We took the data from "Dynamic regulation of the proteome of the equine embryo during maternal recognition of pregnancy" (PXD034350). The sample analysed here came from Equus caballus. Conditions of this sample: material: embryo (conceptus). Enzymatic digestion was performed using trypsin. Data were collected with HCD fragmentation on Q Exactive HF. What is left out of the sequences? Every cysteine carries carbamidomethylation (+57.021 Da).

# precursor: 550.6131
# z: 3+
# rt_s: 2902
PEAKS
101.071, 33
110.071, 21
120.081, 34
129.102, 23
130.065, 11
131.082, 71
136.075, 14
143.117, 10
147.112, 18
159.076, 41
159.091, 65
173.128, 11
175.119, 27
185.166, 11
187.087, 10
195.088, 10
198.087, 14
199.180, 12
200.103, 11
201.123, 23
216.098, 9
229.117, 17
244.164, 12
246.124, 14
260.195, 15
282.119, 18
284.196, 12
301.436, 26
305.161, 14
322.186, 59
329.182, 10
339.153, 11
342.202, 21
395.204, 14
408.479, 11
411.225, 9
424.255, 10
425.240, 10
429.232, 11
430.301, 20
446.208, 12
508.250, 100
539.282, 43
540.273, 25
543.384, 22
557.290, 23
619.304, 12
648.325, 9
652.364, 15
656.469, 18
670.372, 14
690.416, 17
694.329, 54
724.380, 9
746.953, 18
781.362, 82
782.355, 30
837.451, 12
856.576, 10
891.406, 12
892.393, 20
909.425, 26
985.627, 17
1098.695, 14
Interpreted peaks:
y1 +R 175.119
y2 +F 322.186
y4 +GE 508.250
y5 +W 694.329
y6 +S 781.362
y7 +Q 909.425
b2 +QS 216.098
b3 +L 329.182
b5 +LD 557.290
b6 +L 670.372
y2-NH3 305.161
y5-NH3++ 339.153
y7-H2O 891.406
y7-NH3 892.393
y7-H2O++ 446.208
b2-H2O 198.087
b4-H2O 424.255
b4-NH3 425.240
b5-H2O 539.282
b5-NH3 540.273
b6-H2O 652.364
b7-NH3 724.380
a1 101.071
internal SL-CO 173.128
internal AQ 200.103
internal SL 201.123
internal LD 229.117
internal LLD 342.202
internal SLLD 429.232
immonium F 120.081
immonium W 159.091
Top hit: QSLLDLAQSWGEFR
Probability correct: 0.99
Formula: C74H112N20O23
Theoretical neutral mass: 1648.8209 Da
Precursor error: -2.1 ppm
Explained intensity: 59%
Protein: Branched-chain-amino-acid aminotransferase (BCAT2, A0A9L0R403)
Position in protein: 387-400
Organism: Equus caballus
Neutral mass: 1648.817 Da
Order not fixed by the main ion series: Q1-S2, L4-D5, G11-E12
Likely also present: SALSGHLETVILGLLK, 3+, precursor 551.00. Ions: y1 147.112, b2 159.076, y2 260.195, y4 430.301, y5 543.384, y6 656.469, y9 985.627